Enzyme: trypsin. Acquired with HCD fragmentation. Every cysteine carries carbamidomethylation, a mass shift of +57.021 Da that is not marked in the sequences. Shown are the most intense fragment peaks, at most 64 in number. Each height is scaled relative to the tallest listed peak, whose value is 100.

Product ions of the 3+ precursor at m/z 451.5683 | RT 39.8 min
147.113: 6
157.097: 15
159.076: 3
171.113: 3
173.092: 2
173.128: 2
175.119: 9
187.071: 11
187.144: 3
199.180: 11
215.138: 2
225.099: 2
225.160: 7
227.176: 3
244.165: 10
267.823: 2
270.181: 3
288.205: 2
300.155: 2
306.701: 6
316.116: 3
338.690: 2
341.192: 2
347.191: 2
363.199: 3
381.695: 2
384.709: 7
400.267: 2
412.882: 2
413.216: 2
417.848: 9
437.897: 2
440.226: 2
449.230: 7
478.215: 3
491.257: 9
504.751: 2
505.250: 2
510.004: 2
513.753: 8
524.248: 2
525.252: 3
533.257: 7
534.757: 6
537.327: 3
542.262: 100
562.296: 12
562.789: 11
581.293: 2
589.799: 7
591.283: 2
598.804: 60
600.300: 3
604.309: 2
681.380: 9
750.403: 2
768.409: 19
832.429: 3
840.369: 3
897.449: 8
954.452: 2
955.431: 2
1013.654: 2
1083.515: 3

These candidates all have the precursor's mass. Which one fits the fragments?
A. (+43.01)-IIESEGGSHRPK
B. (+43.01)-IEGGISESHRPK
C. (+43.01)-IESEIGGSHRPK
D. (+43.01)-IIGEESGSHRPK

(+43.01)-IIGEESGSHRPK, candidate D. Totals of matched b and y ions: 11 for A, 7 for B, 8 for C and 16 for D.

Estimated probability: 0.99
Labelled peaks: y1 at 147.11 | b1 at 157.10 | GE-CO internal at 159.08 | IG internal at 171.11 | GE internal at 187.07 | SH internal at 225.10 | y2 at 244.17 | b2 at 270.18 | IGE internal at 300.16 | GEE internal at 316.12 | y6²⁺ at 341.19 | y7²⁺ at 384.71 | y3 at 400.27 | y8-H2O²⁺ at 440.23 | y8²⁺ at 449.23 | y9-H2O²⁺ at 504.75 | y9-H2O²⁺ iso1 at 505.25 | y9²⁺ at 513.75 | y10-H2O²⁺ at 533.26 | y4 at 537.33 | y10²⁺ at 542.26 | y11-H2O²⁺ at 589.80 | y11²⁺ at 598.80 | y6 at 681.38 | y7-H2O at 750.40 | y7 at 768.41 | y8 at 897.45 | y10 at 1083.52